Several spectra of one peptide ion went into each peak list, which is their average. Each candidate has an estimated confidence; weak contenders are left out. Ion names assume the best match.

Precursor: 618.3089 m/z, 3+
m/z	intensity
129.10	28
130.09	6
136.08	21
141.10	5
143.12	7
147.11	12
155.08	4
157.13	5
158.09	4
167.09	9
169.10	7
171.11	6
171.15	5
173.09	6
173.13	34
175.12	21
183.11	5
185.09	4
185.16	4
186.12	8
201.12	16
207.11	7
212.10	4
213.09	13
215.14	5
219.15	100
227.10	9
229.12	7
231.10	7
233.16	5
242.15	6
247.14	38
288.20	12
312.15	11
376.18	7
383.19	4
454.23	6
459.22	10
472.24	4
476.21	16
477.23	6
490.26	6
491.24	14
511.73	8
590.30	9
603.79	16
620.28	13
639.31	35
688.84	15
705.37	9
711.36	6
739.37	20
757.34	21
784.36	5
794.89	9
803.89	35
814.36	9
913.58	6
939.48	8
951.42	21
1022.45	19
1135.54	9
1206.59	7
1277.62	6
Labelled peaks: {"y1 +R": 175.12, "y5": 491.24, "y6 +E": 620.28, "y7 +H": 757.34, "y8 +H[Carbamidomethyl]": 951.42, "y8++": 476.21, "y9 +A": 1022.45, "y9++": 511.73, "y10 +L": 1135.54, "y11 +A": 1206.59, "y11++": 603.79, "y12 +A": 1277.62, "y12++": 639.31, "y13++ +V": 688.84, "y14++ +T": 739.37, "y15++ +E": 803.89, "b2 +FV": 247.14, "b3 +E": 376.18, "b4 +T": 477.23, "y1-NH3": 158.09, "y15-H2O++": 794.89, "b4-H2O": 459.22, "a2": 219.15, "int(VA-CO)": 143.12, "int(VA)": 171.11, "int(TV-CO)": 173.13, "int(TV-H2O)": 183.11, "int(TV)": 201.12, "int(ET-H2O)": 213.09, "int(VE)": 229.12, "int(ET)": 231.10, "int(VAA)": 242.15}
Matches:
1. FVETVAALAH[Carbamidomethyl]HEGMGAR 0.75
2. FVETVAALAHH[Carbamidomethyl]EGMGAR 0.25
The site of the modification is ambiguous.
Source protein: Cytosine deaminase (codA, P25524); Residues: 226-242

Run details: Species of origin: Escherichia coli. For these spectra the fragmentation method was HCD.